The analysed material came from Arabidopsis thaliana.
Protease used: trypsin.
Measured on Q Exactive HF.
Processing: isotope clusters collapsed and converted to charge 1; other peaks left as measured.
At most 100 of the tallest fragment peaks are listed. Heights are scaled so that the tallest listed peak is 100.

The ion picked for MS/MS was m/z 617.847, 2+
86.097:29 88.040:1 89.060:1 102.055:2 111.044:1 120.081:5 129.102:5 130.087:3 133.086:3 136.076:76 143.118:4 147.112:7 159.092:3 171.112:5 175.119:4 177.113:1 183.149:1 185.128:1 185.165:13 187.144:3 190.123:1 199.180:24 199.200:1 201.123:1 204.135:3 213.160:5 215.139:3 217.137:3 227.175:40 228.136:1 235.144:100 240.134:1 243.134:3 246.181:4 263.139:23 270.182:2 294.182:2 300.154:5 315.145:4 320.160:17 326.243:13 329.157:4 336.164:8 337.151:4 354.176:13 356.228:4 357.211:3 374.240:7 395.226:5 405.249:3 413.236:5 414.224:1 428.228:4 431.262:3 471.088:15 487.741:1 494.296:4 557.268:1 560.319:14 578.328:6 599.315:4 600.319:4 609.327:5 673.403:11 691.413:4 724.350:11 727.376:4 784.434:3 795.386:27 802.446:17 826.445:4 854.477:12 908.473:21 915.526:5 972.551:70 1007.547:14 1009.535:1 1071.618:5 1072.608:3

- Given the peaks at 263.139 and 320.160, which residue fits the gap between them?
  Peak-to-peak difference 57.021; matches glycine (G), residue mass 57.021.

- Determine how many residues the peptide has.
  10 residues.

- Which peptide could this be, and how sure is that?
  {"YVGLELWQVK": "99%"}

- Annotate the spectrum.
  147.112 y1 | 246.181 y2 | 374.240 y3 | 560.319 y4 | 673.403 y5 | 802.446 y6 | 915.526 y7 | 972.551 y8 | 1071.618 y9 | 263.139 b2 | 320.160 b3 | 129.102 y1-H2O | 130.087 y1-NH3 | 356.228 y3-H2O | 357.211 y3-NH3 | 784.434 y6-H2O | 235.144 a2 | 609.327 precursor-NH3++ | 143.118 GL-CO internal | 171.112 GL internal | 215.139 LE-CO internal | 228.136 QV internal | 243.134 LE internal | 270.182 VGL internal | 300.154 GLE internal | 315.145 WQ internal | 428.228 LWQ internal | 557.268 ELWQ internal | 86.097 immonium L/I | 102.055 immonium E | 136.076 immonium Y | 159.092 immonium W

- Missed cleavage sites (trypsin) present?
  It has none.